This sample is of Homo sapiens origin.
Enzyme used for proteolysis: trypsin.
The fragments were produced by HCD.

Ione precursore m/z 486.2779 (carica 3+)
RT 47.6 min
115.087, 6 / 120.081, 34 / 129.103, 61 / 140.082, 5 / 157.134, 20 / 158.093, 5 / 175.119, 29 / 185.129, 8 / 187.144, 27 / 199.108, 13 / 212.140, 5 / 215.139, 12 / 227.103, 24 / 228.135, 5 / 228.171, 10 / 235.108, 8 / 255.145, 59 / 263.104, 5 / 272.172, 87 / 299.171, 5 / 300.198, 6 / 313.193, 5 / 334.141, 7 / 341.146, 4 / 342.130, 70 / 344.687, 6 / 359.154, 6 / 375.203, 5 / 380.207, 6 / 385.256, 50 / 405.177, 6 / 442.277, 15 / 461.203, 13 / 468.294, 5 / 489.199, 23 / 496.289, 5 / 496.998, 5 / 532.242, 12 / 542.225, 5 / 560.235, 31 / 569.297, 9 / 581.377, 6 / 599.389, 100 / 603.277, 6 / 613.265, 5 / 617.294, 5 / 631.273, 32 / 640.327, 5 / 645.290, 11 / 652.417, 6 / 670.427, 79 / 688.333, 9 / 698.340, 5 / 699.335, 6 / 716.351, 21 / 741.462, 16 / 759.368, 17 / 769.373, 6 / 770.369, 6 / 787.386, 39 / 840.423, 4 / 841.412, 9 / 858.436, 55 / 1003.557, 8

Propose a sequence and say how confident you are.
VKPQ(+0.98)DFAAITIPR
Confidence: high, 90%
Next best: KVPQ(+0.98)DFAAITIPR (very low, 10%)
These differ by one swap of neighbours.

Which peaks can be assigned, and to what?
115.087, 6 n/a / 120.081, 34 imm F / 129.103, 61 n/a / 140.082, 5 n/a / 157.134, 20 internal AI-CO / 158.093, 5 y1-NH3 / 175.119, 29 y1 / 185.129, 8 internal AI / 187.144, 27 internal IT-CO / 199.108, 13 internal PQ(+0.98)-CO / 212.140, 5 n/a / 215.139, 12 internal IT / 227.103, 24 internal PQ(+0.98) / 228.135, 5 n/a / 228.171, 10 b2 / 235.108, 8 internal DF-CO / 255.145, 59 y2-NH3 / 263.104, 5 internal DF / 272.172, 87 y2 / 299.171, 5 n/a / 300.198, 6 y5++ / 313.193, 5 n/a / 334.141, 7 internal DFA / 341.146, 4 n/a / 342.130, 70 internal PQ(+0.98)D / 344.687, 6 n/a / 359.154, 6 n/a / 375.203, 5 n/a / 380.207, 6 n/a / 385.256, 50 y3 / 405.177, 6 internal DFAA / 442.277, 15 n/a / 461.203, 13 n/a / 468.294, 5 y4-H2O / 489.199, 23 internal PQ(+0.98)DF / 496.289, 5 n/a / 496.998, 5 n/a / 532.242, 12 n/a / 542.225, 5 n/a / 560.235, 31 internal PQ(+0.98)DFA / 569.297, 9 b5 / 581.377, 6 y5-H2O / 599.389, 100 y5 / 603.277, 6 n/a / 613.265, 5 n/a / 617.294, 5 n/a / 631.273, 32 internal PQ(+0.98)DFAA / 640.327, 5 n/a / 645.290, 11 n/a / 652.417, 6 y6-H2O / 670.427, 79 y6 / 688.333, 9 n/a / 698.340, 5 n/a / 699.335, 6 b6-NH3 / 716.351, 21 n/a / 741.462, 16 y7 / 759.368, 17 n/a / 769.373, 6 n/a / 770.369, 6 b7-NH3 / 787.386, 39 n/a / 840.423, 4 b8-H2O / 841.412, 9 b8-NH3 / 858.436, 55 b8 / 1003.557, 8 y9

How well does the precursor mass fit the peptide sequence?
m/z (calc) = 486.2768; error = +2.3 ppm.